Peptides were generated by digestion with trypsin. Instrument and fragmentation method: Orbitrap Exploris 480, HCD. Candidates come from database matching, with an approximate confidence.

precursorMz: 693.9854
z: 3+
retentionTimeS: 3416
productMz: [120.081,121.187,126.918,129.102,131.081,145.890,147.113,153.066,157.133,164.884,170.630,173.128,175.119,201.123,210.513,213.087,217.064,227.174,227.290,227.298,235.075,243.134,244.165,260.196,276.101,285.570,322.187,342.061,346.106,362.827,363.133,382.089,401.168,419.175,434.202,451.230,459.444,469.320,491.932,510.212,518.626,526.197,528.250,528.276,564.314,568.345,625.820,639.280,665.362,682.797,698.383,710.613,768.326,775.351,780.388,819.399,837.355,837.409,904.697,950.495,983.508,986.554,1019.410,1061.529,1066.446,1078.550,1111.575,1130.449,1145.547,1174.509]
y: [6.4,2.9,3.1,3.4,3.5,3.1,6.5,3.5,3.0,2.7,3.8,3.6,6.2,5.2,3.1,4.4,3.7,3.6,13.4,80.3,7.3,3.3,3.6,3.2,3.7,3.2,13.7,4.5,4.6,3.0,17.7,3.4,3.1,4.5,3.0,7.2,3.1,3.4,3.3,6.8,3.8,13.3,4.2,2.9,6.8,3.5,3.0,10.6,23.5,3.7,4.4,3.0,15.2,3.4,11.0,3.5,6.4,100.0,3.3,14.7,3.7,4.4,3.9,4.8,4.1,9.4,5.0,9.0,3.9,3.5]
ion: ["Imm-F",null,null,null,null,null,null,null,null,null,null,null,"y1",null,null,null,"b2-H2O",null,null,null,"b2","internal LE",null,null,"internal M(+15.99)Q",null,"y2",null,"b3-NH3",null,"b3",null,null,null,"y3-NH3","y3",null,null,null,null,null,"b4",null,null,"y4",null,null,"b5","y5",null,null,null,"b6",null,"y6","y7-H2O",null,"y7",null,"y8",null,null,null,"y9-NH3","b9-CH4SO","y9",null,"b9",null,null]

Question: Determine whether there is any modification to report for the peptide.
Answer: Yes, oxidation on M1 and oxidation on M8.

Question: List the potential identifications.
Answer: {"M(+15.99)SQYLESM(+15.99)QIGDTIEFR": "99%"}

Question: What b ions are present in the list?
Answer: b2, b3, b4, b5, b6 and b9.

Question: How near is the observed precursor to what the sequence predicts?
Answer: The error is +2.6 ppm relative to the theoretical m/z of 693.9836.

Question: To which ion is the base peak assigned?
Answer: mz=837.409; ion=y7; description=the last 7 residues (GDTIEFR), charge 1+